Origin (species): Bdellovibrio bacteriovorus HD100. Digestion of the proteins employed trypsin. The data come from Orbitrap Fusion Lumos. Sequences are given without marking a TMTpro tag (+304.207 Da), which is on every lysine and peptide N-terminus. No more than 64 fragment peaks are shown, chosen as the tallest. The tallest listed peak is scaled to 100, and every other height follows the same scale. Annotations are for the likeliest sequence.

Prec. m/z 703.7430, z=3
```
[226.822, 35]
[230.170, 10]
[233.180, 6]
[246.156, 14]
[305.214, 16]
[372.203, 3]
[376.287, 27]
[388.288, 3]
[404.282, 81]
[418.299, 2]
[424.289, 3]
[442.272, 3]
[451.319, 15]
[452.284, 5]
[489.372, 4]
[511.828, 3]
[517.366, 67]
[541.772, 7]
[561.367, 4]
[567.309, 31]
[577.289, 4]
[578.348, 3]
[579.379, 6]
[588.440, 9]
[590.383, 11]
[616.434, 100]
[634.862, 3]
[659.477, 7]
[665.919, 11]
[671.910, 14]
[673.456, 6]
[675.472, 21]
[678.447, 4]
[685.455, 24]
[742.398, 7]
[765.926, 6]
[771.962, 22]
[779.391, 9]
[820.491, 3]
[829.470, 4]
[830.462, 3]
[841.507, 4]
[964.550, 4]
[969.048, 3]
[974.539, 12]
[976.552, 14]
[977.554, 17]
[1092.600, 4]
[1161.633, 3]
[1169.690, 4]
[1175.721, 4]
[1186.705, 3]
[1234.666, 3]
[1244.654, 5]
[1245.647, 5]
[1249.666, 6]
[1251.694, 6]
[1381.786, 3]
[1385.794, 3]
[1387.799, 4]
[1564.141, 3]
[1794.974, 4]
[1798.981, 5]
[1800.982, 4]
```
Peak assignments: 305.214 whole tag; 424.289 a1; 451.319 y1; 452.284 b1; 561.367 y2-H2O; 567.309 b2; 579.379 y2; 634.862 b6++; 665.919 y6++; 678.447 y3; 765.926 b8++; 771.962 y8++; 779.391 b4; 829.470 y9++; 841.507 y4; 1251.694 b6-NH3
Sequences that fit: {"FDPDGKYVQK": "99%"}
Calculated monoisotopic mass: 2108.2088 Da; Error: -0.8 ppm; Cleavages seen: 7 of 9; Protein: Deoxyribodipyrimidine photolyase-class I (phr, Q6ML17); Protein positions: 392-401; Protein's organism: Bdellovibrio bacteriovorus; Precursor neutral mass: 2108.207 Da; Order not shown by the fragments: P3-D4, G5-K6